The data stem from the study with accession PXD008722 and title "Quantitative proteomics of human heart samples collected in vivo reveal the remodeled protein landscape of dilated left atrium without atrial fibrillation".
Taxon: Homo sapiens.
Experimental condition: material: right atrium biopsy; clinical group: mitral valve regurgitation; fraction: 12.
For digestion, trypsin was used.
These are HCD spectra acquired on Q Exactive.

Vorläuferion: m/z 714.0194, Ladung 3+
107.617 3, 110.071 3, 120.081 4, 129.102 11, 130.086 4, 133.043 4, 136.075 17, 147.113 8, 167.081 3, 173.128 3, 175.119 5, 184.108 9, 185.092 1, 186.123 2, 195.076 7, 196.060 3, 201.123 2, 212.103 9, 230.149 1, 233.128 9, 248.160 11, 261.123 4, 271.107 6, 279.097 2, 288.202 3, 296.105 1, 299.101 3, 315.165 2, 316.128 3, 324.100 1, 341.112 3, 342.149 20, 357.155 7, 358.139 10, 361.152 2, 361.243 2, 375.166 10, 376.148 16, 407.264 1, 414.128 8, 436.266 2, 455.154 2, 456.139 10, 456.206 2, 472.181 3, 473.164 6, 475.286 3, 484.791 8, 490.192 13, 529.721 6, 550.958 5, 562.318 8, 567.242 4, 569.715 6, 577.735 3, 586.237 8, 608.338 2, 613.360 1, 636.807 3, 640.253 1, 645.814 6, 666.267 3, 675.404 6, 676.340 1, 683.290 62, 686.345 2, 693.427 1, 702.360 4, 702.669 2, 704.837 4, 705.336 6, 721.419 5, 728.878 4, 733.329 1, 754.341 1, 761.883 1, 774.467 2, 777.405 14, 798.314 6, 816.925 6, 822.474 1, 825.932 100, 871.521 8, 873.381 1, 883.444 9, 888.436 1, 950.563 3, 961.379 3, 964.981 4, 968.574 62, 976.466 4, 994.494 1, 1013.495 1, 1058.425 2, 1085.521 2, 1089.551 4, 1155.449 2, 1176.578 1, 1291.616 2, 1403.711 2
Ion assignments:
m/z 129.102: y1-H2O
m/z 130.086: y1-NH3
m/z 133.043: imm. C(cam)
m/z 136.075: imm. Y
m/z 147.113: y1
m/z 173.128: IS-CO internal
m/z 184.108: a2
m/z 195.076: b2-NH3
m/z 201.123: IS internal
m/z 212.103: b2
m/z 230.149: y2-H2O
m/z 233.128: PY-CO internal
m/z 248.160: y2
m/z 261.123: PY internal
m/z 279.097: YD internal
m/z 315.165: ISN internal
m/z 357.155: b3-H2O
m/z 358.139: b3-NH3
m/z 361.243: y3
m/z 375.166: b3
m/z 376.148: PYD internal
m/z 407.264: PPVI internal
m/z 436.266: y8++
m/z 472.181: b4-H2O
m/z 473.164: b4-NH3
m/z 475.286: y4
m/z 484.791: y9++
m/z 490.192: b4
m/z 562.318: y5
m/z 577.735: b10-H2O++
m/z 586.237: PGRC[Carbamidomethyl]D internal
m/z 608.338: PPVISN internal
m/z 675.404: y6
m/z 683.290: PPGRC[Carbamidomethyl]D internal
m/z 728.878: y13++
m/z 733.329: b13++
m/z 774.467: y7
m/z 777.405: y14++
m/z 816.925: y15-H2O++
m/z 825.932: y15++
m/z 871.521: y8
m/z 883.444: y16++
m/z 950.563: y9-H2O
m/z 964.981: y17++
m/z 968.574: y9
m/z 1013.495: y18++
m/z 1155.449: b10-NH3
Putative peptide: NPYDPPGRC[Carbamidomethyl]DPPVISNITK - 0.99
Modified residues: carbamidomethylation on C9
Elemental formula: C93H146N26O30S
Share of listed intensity explained: 73%
Cleavages seen: 15 of 18
Protein match: Titin (TTN, Q8WZ42)
Protein's organism: Homo sapiens
Neutral mass: 2139.036 Da